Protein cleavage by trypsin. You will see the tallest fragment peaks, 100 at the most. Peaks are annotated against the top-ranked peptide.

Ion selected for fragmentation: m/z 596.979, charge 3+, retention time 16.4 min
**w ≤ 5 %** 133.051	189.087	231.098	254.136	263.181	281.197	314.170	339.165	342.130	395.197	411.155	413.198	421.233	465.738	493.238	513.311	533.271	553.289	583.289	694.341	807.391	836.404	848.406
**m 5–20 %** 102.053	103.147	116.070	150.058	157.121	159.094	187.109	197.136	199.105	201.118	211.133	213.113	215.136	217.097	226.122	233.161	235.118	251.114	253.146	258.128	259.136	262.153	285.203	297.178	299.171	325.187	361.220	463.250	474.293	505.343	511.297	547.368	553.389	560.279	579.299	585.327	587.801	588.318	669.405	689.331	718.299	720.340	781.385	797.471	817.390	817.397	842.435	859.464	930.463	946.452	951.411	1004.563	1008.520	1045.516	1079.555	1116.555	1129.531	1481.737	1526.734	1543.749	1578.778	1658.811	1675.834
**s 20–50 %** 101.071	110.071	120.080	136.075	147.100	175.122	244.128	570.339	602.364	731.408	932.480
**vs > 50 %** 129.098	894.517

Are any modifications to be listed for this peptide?
Modifications to report: none.

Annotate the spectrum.
immonium H = 110.07; immonium Q = 101.07; y5 = 602.36; y6 = 731.41; y1 = 175.12; y3 = 361.22; y14 = 1675.83; y9 = 1116.56; b8 = 930.46; y7 = 859.46; y14-NH3 = 1658.81; y2 = 262.15; y12 = 1481.74; y13 = 1578.78; y7-NH3 = 842.44; y5-NH3 = 585.33; y13-NH3²⁺ = 781.39; b8²⁺ = 465.74; y7-H2O²⁺ = 421.23

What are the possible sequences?
LPPHLDEQQEQLVSR
How sure: firm

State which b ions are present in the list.
b8.

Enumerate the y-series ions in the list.
y1, y2, y3, y5, y6, y7, y9, y12, y13 and y14.